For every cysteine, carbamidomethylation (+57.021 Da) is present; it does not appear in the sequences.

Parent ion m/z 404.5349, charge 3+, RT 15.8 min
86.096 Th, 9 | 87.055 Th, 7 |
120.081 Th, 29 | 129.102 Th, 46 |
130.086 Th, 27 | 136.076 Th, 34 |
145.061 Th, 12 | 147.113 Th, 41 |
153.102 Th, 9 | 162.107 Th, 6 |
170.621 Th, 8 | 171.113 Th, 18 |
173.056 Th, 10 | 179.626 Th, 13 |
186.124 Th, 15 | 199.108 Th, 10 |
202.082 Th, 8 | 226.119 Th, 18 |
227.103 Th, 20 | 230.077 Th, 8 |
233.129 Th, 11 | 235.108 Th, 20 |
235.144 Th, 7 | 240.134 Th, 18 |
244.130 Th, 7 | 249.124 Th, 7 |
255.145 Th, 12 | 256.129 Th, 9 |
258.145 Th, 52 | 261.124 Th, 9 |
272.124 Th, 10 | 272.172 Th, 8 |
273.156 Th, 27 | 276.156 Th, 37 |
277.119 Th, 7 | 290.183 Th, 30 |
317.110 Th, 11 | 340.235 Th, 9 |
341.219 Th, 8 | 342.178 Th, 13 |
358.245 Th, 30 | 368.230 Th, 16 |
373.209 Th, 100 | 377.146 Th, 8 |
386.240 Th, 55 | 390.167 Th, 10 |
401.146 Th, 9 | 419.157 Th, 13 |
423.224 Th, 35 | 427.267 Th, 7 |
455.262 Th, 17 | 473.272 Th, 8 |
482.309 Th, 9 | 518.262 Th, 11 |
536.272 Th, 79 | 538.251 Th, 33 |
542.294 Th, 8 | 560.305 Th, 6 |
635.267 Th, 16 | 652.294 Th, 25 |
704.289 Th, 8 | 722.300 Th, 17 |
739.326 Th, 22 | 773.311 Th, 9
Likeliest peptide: KGSISSNDFEK
ID confidence: firm
Other possibilities: -
Mods: none; Molecular formula: C51H82N14O20; Theoretical neutral mass: 1210.5830 Da; Mass error: -0.1 ppm; Matched intensity: 54%; Backbone bonds with an ion: 9 of 10; Measured neutral mass: 1210.583 Da; Stretches of unproven order: K1-G2
Labelled peaks: 386.240 -> b4, 258.145 -> y2-18, 129.102 -> y1-18, 147.113 -> y1, 276.156 -> y2, 423.224 -> y3, 538.251 -> y4, 358.245 -> a4, 120.081 -> imm(F), 273.156 -> b3, 130.086 -> y1-17, 652.294 -> y5, 739.326 -> y6, 455.262 -> b5-18, 722.300 -> y6-17, 368.230 -> b4-18, 635.267 -> y5-17, 186.124 -> b2, 145.061 -> int GS, 255.145 -> b3-18, 317.110 -> int SND, 86.096 -> imm(L/I), 256.129 -> b3-17, 230.077 -> int ND, 202.082 -> int SN, 377.146 -> int NDF, 542.294 -> b6-18, 473.272 -> b5, 87.055 -> imm(N), 249.124 -> int FE-28, 277.119 -> int FE, 560.305 -> b6

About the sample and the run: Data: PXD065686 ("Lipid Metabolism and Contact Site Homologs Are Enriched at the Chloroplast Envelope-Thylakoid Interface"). The biological material was derived from Lathyrus oleraceus. Experimental condition: material: chloroplast membrane fraction; extract: sucrose gradient membrane fraction, in-gel tryptic digest. Enzyme used for proteolysis: trypsin. The mass spectrometer used for acquisition was Orbitrap Eclipse.